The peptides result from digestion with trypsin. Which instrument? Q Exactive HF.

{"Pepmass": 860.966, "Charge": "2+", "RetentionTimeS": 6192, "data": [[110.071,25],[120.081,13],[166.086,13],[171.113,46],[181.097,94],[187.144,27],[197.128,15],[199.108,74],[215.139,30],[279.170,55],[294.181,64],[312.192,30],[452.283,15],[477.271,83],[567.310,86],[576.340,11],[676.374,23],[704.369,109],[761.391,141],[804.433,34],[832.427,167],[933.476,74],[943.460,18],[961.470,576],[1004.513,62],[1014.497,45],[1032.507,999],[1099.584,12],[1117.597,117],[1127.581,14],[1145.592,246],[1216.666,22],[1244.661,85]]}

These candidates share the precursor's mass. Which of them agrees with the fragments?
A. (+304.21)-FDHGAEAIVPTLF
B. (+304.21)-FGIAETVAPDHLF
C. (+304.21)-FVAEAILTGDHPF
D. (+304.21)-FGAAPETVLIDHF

A
Matched ions (b and y): 13 for A, 3 for B, 2 for C and 2 for D.

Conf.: 99%
Identified fragments:
* 110.071 = imm H
* 120.081 = imm F
* 166.086 = y1
* 171.113 = internal PT-CO
* 181.097 = internal PT-H2O
* 187.144 = internal TL-CO
* 197.128 = internal VP
* 199.108 = internal PT
* 215.139 = internal TL
* 279.170 = y2
* 294.181 = internal PTL-H2O
* 312.192 = internal PTL
* 452.283 = b1
* 477.271 = y4
* 567.310 = b2
* 576.340 = y5
* 676.374 = a3
* 704.369 = b3
* 761.391 = b4
* 804.433 = a5
* 832.427 = b5
* 933.476 = a6
* 943.460 = b6-H2O
* 961.470 = b6
* 1004.513 = a7
* 1014.497 = b7-H2O
* 1032.507 = b7
* 1117.597 = a8
* 1127.581 = b8-H2O
* 1145.592 = b8
* 1216.666 = a9
* 1244.661 = b9